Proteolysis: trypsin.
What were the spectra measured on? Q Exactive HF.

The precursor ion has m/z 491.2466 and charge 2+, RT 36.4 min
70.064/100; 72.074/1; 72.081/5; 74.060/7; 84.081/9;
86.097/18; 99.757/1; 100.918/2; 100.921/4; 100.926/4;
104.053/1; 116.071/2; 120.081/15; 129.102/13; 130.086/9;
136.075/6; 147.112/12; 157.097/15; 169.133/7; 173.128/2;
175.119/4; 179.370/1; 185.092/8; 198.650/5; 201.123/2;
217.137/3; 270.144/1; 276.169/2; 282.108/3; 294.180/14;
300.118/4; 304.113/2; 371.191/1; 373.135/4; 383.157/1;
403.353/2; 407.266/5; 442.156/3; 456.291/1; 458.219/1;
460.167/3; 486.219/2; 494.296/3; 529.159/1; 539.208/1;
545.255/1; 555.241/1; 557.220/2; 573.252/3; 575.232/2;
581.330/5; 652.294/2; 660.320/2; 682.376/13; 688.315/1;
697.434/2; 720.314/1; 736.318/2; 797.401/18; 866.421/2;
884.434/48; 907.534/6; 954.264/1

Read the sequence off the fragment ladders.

Converting the precursor at m/z 491.2466 (2+) to neutral mass gives 980.479 Da.

y series, reading in from the C-terminus, initial value water plus a proton (19.018):
y1 147.112: +128.094 = K
y2 294.180: +147.068 = F
y3 407.266: +113.086 = L/I
y4 494.296: +87.030 = S
y5 581.330: +87.034 = S
y6 682.376: +101.046 = T
y7 797.401: +115.025 = D
y8 884.434: +87.033 = S
Mass difference, last y ion to MH+: 97.05 = P

b series, N-terminal residue first, counted from a proton (1.007):
b2 185.092: +184.085 = a gap that may be P + S (this step gives no order)
b3 300.118: +115.026 = D
b 575.232: +275.114 = a gap that may be F + Q, or K + M(+15.99) (this step gives no order)
b 688.315: +113.083 = L/I
Mass difference, last b ion to MH+ minus H2O: 275.16 = a gap that may be F + K (this step gives no order)

Spectrum assigned to PSDTSSLFK (calc. 980.481 Da). Telling L from I takes more than these masses.

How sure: 0.99
Peak labels: 70.064 = imm P, 74.060 = imm T, 84.081 = imm K-NH3, 86.097 = imm L/I, 120.081 = imm F, 129.102 = y(1)-H2O, 130.086 = y(1)-NH3, 147.112 = y(1), 157.097 = a(2), 173.128 = internal-SL-CO, 185.092 = b(2), 201.123 = internal-SL, 276.169 = y(2)-H2O, 282.108 = b(3)-H2O, 294.180 = y(2), 300.118 = b(3), 304.113 = internal-SDT, 383.157 = b(4)-H2O, 407.266 = y(3), 494.296 = y(4), 557.220 = b(6)-H2O, 575.232 = b(6), 581.330 = y(5), 660.320 = a(7), 682.376 = y(6), 688.315 = b(7), 797.401 = y(7), 866.421 = y(8)-H2O, 884.434 = y(8)